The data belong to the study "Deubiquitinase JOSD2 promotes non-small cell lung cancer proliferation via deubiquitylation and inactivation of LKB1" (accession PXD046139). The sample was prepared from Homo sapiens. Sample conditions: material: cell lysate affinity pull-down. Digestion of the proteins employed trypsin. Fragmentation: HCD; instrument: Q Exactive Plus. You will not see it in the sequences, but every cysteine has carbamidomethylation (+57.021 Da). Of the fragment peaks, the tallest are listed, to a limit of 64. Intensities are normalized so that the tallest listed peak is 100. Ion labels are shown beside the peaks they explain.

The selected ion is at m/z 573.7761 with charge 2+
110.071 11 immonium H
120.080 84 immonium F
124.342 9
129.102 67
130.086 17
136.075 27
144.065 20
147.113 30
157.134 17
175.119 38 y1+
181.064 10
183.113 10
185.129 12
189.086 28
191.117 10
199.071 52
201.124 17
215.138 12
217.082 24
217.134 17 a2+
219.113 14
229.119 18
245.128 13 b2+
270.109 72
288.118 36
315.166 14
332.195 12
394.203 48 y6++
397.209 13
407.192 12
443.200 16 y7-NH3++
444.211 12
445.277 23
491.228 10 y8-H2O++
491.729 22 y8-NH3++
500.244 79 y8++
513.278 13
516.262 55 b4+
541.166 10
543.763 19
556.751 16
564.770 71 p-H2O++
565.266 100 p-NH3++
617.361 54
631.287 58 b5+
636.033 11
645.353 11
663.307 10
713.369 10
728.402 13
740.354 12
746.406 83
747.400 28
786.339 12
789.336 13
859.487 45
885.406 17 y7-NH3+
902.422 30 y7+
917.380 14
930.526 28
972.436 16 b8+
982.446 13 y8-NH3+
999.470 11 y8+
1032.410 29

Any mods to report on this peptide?
Negative.

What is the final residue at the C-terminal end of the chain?
R, arginine.

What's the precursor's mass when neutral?
With 1.00728 as the proton mass, (m/z − 1.00728) × 2 = 1145.538 Da.

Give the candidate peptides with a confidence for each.
FPDRDHFGR
Confidence: 99%

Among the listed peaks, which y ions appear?
y1, y6, y7 and y8.

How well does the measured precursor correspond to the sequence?
The calculated value is m/z 573.7756, and the resulting error is +0.9 ppm.

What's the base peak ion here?
m/z 565.266 is due to p-NH3++, that is, the whole peptide after loss of ammonia.